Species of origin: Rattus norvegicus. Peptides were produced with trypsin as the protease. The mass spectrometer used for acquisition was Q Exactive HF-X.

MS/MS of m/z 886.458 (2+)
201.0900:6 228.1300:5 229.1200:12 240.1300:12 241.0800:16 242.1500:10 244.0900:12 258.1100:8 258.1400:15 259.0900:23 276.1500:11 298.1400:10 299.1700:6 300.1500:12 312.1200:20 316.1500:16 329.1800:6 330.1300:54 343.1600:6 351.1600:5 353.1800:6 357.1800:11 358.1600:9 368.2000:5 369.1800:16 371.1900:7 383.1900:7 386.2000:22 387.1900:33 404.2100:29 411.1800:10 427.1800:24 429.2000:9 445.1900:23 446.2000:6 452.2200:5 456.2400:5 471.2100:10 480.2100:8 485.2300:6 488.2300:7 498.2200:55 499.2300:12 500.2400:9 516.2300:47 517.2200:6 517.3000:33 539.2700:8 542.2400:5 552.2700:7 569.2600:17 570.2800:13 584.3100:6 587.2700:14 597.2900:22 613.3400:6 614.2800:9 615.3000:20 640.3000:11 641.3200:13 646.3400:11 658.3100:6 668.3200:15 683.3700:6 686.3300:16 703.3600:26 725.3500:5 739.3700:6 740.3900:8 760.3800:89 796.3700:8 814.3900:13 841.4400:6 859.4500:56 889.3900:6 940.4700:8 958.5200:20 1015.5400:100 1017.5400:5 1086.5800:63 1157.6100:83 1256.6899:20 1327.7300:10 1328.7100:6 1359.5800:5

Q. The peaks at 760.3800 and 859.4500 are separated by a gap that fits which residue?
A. It works out to 99.0700, which fits valine (V) (residue mass 99.0684).

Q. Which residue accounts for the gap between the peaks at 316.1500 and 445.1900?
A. The distance between the peaks is 129.0400, which fits the residue mass of glutamate (E), 129.0426.

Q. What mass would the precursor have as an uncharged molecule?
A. It comes to 1770.901 Da, via (m/z − 1.00728) × 2.

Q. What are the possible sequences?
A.
#1 SVEEAVAAGVVGGEIQEK (prob. 99%)

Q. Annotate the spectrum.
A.
276.1500,y2
404.2100,y3
517.3000,y4
646.3400,y5
703.3600,y6
760.3800,y7
859.4500,y8
958.5200,y9
1015.5400,y10
1086.5800,y11
1157.6100,y12
1256.6899,y13
1327.7300,y14
316.1500,b3
445.1900,b4
516.2300,b5
615.3000,b6
686.3300,b7
814.3900,b9
258.1400,y2-H2O
386.2000,y3-H2O
387.1900,y3-NH3
841.4400,y8-H2O
298.1400,b3-H2O
427.1800,b4-H2O
498.2200,b5-H2O
597.2900,b6-H2O
668.3200,b7-H2O
739.3700,b8-H2O
796.3700,b9-H2O
229.1200,VE internal
241.0800,EE-H2O internal
242.1500,IQ internal
244.0900,GGE internal
258.1100,QE internal
259.0900,EE internal
299.1700,VAAG internal
312.1200,EEA-H2O internal
330.1300,EEA internal
343.1600,VGGE internal
353.1800,EIQ-H2O internal
358.1600,VEE internal
371.1900,EIQ internal
429.2000,VEEA internal

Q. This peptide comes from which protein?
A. Epiplakin 1 (Eppk1, A0A8I6AHY5), residues 2290 to 2307.

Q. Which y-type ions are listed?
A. y2, y3, y4, y5, y6, y7, y8, y9, y10, y11, y12, y13 and y14.

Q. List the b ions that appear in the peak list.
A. b3, b4, b5, b6, b7 and b9.

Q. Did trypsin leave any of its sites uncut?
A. The peptide contains none.